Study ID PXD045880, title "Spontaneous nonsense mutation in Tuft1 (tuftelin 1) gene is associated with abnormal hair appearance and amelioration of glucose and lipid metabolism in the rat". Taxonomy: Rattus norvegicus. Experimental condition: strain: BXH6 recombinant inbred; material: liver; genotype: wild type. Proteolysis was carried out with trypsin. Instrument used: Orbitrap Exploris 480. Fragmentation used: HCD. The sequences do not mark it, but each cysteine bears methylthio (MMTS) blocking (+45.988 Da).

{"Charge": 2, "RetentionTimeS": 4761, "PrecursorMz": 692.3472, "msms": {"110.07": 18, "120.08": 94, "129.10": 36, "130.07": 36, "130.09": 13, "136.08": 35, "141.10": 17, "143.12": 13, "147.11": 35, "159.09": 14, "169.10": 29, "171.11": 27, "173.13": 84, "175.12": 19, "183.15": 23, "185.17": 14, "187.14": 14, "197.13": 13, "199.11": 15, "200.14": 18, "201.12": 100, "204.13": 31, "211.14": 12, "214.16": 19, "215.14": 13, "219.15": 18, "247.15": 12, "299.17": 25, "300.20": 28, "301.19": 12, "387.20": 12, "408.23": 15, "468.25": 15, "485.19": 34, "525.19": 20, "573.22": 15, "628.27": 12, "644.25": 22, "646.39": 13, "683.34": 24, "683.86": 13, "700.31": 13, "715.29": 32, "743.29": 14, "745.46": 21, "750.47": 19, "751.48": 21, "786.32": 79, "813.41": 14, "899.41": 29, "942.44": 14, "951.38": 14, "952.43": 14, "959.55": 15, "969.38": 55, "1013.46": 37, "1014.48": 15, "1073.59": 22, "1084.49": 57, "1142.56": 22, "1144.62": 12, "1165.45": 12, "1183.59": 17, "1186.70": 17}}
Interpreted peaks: 201.12 (b(2)), 173.13 (a(2)), 786.32 (y(7)), 1084.49 (y(10)), 1013.46 (y(9)), 129.10 (y(1)-H2O), 136.08 (imm(Y)), 147.11 (y(1)), 715.29 (y(6)), 899.41 (y(8)), 300.20 (b(3)), 299.17 (ANL internal), 683.34 (prec-H2O++), 644.25 (y(5)), 573.22 (y(4)), 468.25 (b(5)-NH3), 130.09 (y(1)-NH3)
Putative IDs:
1) SLVANLAAANCYK, near certain
Chemical formula: C59H98N16O18S2; Theoretical neutral mass: 1382.6686 Da; Matched intensity: 42%; Bond coverage: 9 of 12; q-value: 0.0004; Protein match: Adenosine kinase (Adk, Q64640); Measured neutral mass: 1382.680 Da